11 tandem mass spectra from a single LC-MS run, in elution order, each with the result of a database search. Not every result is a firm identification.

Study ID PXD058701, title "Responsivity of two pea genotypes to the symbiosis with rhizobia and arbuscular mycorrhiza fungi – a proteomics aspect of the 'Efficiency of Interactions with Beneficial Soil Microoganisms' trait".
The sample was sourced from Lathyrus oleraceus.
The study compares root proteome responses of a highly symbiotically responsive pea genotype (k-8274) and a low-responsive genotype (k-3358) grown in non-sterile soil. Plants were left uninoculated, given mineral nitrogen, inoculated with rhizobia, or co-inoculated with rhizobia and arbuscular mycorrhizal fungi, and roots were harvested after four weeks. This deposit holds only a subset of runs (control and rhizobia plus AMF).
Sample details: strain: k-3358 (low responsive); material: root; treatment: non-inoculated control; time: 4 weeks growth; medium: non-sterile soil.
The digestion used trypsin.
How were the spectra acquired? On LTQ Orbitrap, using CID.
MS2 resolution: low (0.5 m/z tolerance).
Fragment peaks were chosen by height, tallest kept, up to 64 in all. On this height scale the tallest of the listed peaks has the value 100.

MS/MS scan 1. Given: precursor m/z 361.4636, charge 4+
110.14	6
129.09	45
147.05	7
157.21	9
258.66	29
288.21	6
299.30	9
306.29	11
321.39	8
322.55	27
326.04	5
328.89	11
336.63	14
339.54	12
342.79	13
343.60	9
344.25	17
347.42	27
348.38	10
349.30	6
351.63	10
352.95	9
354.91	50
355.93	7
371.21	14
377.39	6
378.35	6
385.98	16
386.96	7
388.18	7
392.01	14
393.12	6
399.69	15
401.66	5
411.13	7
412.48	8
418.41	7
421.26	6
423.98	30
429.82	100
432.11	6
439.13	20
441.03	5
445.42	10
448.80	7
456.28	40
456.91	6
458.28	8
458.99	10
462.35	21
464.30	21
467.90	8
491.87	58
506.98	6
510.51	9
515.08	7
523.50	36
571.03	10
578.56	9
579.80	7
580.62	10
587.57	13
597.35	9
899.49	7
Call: no peptide assigned
Precursor neutral mass: 1441.825 Da

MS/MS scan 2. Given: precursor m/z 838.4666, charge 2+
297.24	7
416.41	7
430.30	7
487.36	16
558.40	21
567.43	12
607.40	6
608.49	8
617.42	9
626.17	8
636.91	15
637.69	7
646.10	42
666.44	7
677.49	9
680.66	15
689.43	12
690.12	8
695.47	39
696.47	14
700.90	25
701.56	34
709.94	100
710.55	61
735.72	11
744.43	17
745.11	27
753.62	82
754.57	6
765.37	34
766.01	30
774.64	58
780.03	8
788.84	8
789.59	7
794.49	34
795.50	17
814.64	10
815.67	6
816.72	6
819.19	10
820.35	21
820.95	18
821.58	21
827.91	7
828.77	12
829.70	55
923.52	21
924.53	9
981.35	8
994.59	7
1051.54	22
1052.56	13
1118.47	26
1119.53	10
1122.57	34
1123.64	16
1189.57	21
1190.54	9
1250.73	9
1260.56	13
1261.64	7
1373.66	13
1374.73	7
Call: VASPAQAQEVHAALRK, 99%
Modified residues: none
Molecular formula: C72H122N24O22
Monoisotopic mass: 1674.9166 Da
Mass error: +1.2 ppm
Precursor neutral mass: 1674.919 Da
Explained peaks:
  416.41 y3
  487.36 y4
  558.40 y5
  607.40 b7-H2O
  608.49 b7-NH3
  677.49 y6-H2O
  695.47 y6
  696.47 y6 iso1
  700.90 y13-H2O²⁺
  709.94 y13²⁺
  744.43 y14-H2O²⁺
  753.62 y14²⁺
  765.37 b15²⁺
  780.03 y15-H2O²⁺
  788.84 y15²⁺
  794.49 y7
  795.50 y7 iso1
  829.70 precursor-H2O²⁺
  923.52 y8
  924.53 y8 iso1
  981.35 b10
  1051.54 y9
  1052.56 y9 iso1
  1118.47 b11
  1119.53 b11 iso1
  1122.57 y10
  1123.64 y10 iso1
  1189.57 b12
  1190.54 b12 iso1
  1250.73 y11
  1260.56 b13
  1261.64 b13 iso1
  1373.66 b14
  1374.73 b14 iso1

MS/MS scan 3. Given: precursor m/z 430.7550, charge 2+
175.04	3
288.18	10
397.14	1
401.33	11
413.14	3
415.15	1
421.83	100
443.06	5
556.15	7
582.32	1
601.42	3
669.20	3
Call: QMSLLLR, 90%
Modified residues: none
Molecular formula: C37H69N11O10S
Monoisotopic mass: 859.4950 Da
Mass error: +0.6 ppm
Precursor neutral mass: 859.495 Da
Explained peaks:
  175.04 y1
  288.18 y2
  401.33 y3
  421.83 precursor-H2O²⁺
  443.06 b4-NH3
  556.15 b5-NH3
  601.42 y5
  669.20 b6-NH3

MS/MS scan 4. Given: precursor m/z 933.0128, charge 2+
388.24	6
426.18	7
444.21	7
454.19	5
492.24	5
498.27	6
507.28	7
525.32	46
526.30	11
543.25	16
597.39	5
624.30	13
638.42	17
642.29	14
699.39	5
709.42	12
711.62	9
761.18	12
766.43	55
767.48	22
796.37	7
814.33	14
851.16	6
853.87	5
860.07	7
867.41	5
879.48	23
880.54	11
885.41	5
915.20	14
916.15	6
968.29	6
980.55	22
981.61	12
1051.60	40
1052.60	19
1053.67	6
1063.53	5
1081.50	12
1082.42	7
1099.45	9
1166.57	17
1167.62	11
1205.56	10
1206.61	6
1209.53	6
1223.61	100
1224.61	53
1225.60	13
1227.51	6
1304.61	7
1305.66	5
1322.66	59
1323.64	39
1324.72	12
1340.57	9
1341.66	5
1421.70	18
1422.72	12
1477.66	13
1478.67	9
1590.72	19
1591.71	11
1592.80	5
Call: ASGEVVVGDATLGAIHIQK, 99%
Modified residues: none
Molecular formula: C81H137N23O27
Monoisotopic mass: 1864.0054 Da
Mass error: +3.0 ppm
Precursor neutral mass: 1864.011 Da
Explained peaks:
  388.24 y3
  426.18 b5-H2O
  444.21 b5
  507.28 y4-H2O
  525.32 y4
  543.25 b6
  624.30 b7-H2O
  638.42 y5
  642.29 b7
  699.39 b8
  709.42 y6
  711.62 y14²⁺
  761.18 y15²⁺
  766.43 y7
  767.48 y7 iso1
  796.37 b9-H2O
  814.33 b9
  853.87 y17²⁺
  860.07 b18²⁺
  867.41 b10-H2O
  879.48 y8
  880.54 y8 iso1
  885.41 b10
  968.29 b11-H2O
  980.55 y9
  981.61 y9 iso1
  1051.60 y10
  1052.60 y10 iso1
  1081.50 b12-H2O
  1082.42 b12-H2O iso1
  1099.45 b12
  1166.57 y11
  1167.62 y11 iso1
  1205.56 y12-H2O
  1209.53 b14-H2O
  1223.61 y12
  1224.61 y12 iso1
  1227.51 b14
  1304.61 y13-H2O
  1322.66 y13
  1323.64 y13 iso1
  1340.57 b15
  1341.66 b15 iso1
  1421.70 y14
  1422.72 y14 iso1
  1477.66 b16
  1478.67 b16 iso1
  1590.72 b17
  1591.71 b17 iso1

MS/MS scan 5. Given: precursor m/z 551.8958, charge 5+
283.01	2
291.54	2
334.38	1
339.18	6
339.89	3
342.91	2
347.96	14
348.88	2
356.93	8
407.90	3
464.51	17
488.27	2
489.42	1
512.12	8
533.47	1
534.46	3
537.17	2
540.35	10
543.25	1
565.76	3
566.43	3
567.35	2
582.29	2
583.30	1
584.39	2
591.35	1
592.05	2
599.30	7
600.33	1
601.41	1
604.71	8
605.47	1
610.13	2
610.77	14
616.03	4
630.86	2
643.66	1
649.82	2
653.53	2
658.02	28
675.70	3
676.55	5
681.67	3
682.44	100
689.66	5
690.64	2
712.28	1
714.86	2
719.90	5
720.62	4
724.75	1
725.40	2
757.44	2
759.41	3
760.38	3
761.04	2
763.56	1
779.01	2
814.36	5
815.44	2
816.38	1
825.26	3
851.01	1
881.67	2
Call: unidentified
Precursor neutral mass: 2754.443 Da

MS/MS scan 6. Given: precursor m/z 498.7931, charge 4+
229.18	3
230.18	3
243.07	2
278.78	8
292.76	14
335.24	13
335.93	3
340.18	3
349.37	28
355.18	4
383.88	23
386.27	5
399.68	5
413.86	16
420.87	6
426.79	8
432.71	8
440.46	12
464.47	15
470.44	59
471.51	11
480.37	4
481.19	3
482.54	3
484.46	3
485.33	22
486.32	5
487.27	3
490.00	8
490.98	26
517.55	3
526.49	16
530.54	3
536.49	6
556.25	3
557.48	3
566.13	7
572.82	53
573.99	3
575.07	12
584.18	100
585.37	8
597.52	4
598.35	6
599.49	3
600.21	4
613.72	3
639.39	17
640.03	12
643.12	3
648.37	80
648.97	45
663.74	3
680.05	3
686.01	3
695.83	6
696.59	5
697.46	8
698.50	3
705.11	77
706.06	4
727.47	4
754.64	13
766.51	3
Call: not identified
Precursor neutral mass: 1991.143 Da

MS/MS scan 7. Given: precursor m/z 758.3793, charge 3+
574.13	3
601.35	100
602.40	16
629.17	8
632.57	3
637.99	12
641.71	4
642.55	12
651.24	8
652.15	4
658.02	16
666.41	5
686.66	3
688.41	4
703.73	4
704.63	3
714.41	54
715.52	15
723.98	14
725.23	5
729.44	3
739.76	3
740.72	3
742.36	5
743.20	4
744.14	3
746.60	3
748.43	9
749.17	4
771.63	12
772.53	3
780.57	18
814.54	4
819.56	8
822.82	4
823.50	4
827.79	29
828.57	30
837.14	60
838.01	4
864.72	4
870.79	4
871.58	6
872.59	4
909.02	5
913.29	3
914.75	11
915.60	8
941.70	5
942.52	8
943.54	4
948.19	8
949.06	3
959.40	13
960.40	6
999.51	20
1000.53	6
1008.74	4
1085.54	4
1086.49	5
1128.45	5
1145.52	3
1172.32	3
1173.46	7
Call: no confident match
Precursor neutral mass: 2272.116 Da

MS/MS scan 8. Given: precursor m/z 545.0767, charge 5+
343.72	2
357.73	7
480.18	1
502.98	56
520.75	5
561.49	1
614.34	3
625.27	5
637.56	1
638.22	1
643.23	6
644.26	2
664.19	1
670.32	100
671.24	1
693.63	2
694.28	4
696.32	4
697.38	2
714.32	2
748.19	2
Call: no confident match
Precursor neutral mass: 2720.347 Da

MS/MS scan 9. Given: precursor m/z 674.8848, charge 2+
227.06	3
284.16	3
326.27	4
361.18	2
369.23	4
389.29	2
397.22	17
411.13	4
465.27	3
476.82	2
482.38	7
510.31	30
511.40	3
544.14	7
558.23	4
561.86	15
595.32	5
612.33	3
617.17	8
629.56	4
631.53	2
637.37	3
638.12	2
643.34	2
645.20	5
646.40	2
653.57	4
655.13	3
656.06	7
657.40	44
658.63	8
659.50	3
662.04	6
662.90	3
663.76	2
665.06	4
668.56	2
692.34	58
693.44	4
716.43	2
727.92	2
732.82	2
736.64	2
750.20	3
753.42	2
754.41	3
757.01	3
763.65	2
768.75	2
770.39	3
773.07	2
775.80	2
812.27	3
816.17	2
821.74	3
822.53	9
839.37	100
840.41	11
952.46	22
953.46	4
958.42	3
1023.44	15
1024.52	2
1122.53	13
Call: LIVAIFPSFGER, 98%
Modified residues: none
Molecular formula: C65H101N15O16
Monoisotopic mass: 1347.7551 Da
Mass error: -0.0 ppm
Precursor neutral mass: 1347.755 Da
Explained peaks:
  227.06 b2
  326.27 b3
  361.18 y3
  369.23 a4
  397.22 b4
  476.82 y8²⁺
  482.38 a5
  510.31 b5
  511.40 b5 iso1
  561.86 y10²⁺
  595.32 y5
  657.40 b6
  692.34 y6
  693.44 y6 iso1
  754.41 b7
  839.37 y7
  840.41 y7 iso1
  952.46 y8
  953.46 y8 iso1
  1023.44 y9
  1024.52 y9 iso1
  1122.53 y10

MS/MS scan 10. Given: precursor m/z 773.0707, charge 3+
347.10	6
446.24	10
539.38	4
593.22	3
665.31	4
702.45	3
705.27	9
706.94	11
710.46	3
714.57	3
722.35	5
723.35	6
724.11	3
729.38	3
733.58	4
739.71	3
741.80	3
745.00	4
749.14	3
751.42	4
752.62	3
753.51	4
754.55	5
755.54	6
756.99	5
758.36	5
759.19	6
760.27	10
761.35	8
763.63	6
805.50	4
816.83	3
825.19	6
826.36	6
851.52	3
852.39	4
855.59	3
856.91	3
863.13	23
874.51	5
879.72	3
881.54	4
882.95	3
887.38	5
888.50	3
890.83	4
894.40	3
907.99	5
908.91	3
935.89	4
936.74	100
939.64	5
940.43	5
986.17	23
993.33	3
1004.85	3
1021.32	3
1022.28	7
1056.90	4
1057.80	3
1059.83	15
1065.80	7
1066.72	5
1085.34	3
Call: none found
Precursor neutral mass: 2316.190 Da

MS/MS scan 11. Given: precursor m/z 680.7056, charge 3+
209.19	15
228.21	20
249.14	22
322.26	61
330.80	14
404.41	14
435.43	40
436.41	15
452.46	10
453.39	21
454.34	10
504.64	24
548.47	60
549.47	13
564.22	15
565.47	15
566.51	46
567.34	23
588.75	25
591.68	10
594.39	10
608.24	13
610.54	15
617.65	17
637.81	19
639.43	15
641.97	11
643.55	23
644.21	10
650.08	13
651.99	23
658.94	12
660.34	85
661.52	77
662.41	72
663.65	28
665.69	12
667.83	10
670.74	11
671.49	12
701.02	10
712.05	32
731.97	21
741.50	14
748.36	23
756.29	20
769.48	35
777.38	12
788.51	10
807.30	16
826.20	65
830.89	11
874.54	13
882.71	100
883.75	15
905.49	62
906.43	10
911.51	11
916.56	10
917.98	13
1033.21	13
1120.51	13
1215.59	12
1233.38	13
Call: LYILDHYDSLFPFLRK, 95%
Modified residues: none
Molecular formula: C100H146N22O24
Monoisotopic mass: 2039.0880 Da
Mass error: +3.4 ppm
Precursor neutral mass: 2039.095 Da
Explained peaks:
  249.14 a2
  330.80 y5²⁺ or y8-H2O³⁺
  404.41 y6²⁺
  504.64 y8²⁺
  617.65 b10²⁺
  643.55 y10²⁺
  660.34 y5
  712.05 y11²⁺
  769.48 y12²⁺
  807.30 y6
  826.20 y13²⁺
  882.71 y14²⁺
  1120.51 b9
  1215.59 b10-H2O